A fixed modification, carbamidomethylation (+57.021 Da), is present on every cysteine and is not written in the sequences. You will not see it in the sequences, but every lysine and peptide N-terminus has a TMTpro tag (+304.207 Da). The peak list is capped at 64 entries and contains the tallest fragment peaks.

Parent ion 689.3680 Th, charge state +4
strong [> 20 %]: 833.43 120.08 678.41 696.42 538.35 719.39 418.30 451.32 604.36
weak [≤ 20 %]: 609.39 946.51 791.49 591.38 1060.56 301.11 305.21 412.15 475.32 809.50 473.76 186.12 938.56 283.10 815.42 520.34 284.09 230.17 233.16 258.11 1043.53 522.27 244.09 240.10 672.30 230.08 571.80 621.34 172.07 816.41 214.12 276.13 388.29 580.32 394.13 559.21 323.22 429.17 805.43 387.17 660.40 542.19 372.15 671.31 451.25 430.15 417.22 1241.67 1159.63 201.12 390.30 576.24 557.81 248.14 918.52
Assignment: no reliable match

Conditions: The sample comes from Homo sapiens. Proteins were subjected to digestion with trypsin. Spectra were recorded on Orbitrap Exploris 480 using HCD fragmentation.